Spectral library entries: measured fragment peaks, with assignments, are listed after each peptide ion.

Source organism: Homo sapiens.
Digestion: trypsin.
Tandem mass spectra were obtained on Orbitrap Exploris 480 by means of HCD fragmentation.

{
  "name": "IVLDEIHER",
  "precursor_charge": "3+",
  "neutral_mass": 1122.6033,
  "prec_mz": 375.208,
  "peakList": [[129.102, 3896], [130.086, 3796], [143.118, 1962], [147.113, 6763], [175.119, 1528, "y1"], [185.165, 2737, "a2"], [213.160, 537, "b2"], [229.118, 758], [246.181, 2751], [254.150, 1317], [279.134, 726], [282.145, 1037], [310.212, 1130], [359.165, 544], [399.691, 637, "y6 2+"], [411.186, 246], [441.220, 1367, "y3"], [456.233, 624, "y7 2+"], [470.297, 10000], [478.266, 3457], [506.260, 556], [554.304, 769, "y4"], [565.371, 630], [580.308, 170], [583.382, 400], [640.404, 444], [665.337, 188, "y5-H2O"], [683.347, 1100, "y5"], [717.370, 175], [780.362, 118, "y6-H2O"], [781.350, 152, "y6-NH3"], [798.374, 2292, "y6"], [830.455, 117], [911.455, 366, "y7"]]
}
Match probability: 0.99

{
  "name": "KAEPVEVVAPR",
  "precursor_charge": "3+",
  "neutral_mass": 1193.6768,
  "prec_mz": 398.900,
  "peakList": [[120.081, 4390], [129.102, 9351], [147.113, 2944], [158.092, 2350, "y1-NH3"], [159.092, 8125], [175.119, 5259, "y1"], [200.139, 1543, "b2"], [214.086, 1316], [234.145, 1749], [249.158, 1188], [255.144, 2869, "y2-NH3"], [272.172, 3455, "y2"], [329.182, 2433, "b3"], [331.197, 2764], [338.182, 1790], [341.193, 1691], [343.208, 6206, "y3"], [426.235, 2593, "b4"], [442.277, 10000, "y4"], [447.247, 802], [475.240, 1638], [498.239, 988], [517.164, 2107], [525.303, 3342, "b5"], [535.175, 1143], [541.345, 4905, "y5"], [555.291, 1858], [652.379, 1008, "y6-H2O"], [654.345, 4536, "b6"], [670.388, 1932, "y6"], [683.387, 1078], [692.345, 967], [703.243, 573], [712.553, 250], [721.260, 417], [753.414, 1294, "b7"], [1170.592, 337]]
}
Match probability: 0.99

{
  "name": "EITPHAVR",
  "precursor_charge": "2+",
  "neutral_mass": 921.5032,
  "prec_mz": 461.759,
  "peakList": [[129.066, 687], [129.102, 644], [166.061, 407], [175.119, 2314, "y1"], [187.144, 986], [197.128, 2159], [215.139, 9077, "a2"], [241.645, 5488, "y4 2+"], [243.134, 2377, "b2"], [290.172, 6284, "y5 2+"], [326.171, 1649, "b3-H2O"], [331.691, 831, "y6-H2O 2+"], [340.696, 1063, "y6 2+"], [341.018, 861], [345.225, 2983, "y3"], [359.029, 3147], [429.089, 1229], [443.749, 662], [452.754, 1545, "prec-H2O 2+"], [482.283, 2734, "y4"], [562.310, 606, "y5-NH3"], [579.336, 10000, "y5"], [596.327, 257], [636.358, 1038], [662.373, 246, "y6-H2O"], [680.384, 4546, "y6"], [709.411, 478], [793.468, 224, "y7"]]
}
Match probability: 0.99